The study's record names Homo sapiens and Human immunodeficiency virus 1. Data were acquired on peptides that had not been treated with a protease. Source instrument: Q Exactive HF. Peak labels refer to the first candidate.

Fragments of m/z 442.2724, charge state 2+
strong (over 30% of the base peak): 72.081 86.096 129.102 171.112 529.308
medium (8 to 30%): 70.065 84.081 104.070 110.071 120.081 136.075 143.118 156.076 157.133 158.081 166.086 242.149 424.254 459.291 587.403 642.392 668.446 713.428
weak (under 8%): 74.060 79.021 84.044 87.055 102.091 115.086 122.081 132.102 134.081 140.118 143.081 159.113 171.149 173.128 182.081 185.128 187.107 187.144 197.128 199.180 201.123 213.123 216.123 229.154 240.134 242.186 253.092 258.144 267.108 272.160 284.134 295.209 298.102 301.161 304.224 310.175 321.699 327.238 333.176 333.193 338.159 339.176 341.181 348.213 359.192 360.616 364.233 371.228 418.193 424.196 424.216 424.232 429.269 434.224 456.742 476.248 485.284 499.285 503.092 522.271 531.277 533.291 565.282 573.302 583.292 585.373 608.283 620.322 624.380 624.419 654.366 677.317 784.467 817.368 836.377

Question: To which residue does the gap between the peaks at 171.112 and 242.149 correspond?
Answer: The interval measures 71.037 and matches alanine (A), residue mass 71.037.

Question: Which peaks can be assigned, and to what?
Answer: 70.07 [P immonium], 72.08 [V immonium], 86.10 [L/I immonium], 115.09 [internal AA-CO], 132.10 [y_1+], 143.08 [internal AA], 143.12 [a_2+], 157.13 [internal AL-CO], 171.11 [b_2+], 173.13 [internal LS-CO], 185.13 [internal AL], 201.12 [internal LS], 229.15 [y_2+], 240.13 [internal LSG-H2O], 242.15 [b_3+], 258.14 [internal LSG], 272.16 [internal ALS], 301.16 [internal SGR], 321.70 [y_6++], 348.21 [y_7-H2O++], 424.25 [b_5-H2O+], 499.29 [b_6+], 529.31 [y_5+], 624.38 [y_6-H2O+], 642.39 [y_6+], 713.43 [y_7+], 784.47 [y_8+]

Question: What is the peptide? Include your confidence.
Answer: VAALSGRPL (very high)

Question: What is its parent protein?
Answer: NADH dehydrogenase [ubiquinone] 1 beta subcomplex subunit 5, mitochondrial (NDUFB5, O43674, Homo sapiens), residues 15 to 23.

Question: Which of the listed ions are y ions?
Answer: y1, y2, y5, y6, y7 and y8.

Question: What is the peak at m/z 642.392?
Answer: The peak at m/z 642.392 belongs to y_6+, i.e. the last 6 residues (LSGRPL), charge 1+.

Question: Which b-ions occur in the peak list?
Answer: b2, b3 and b6.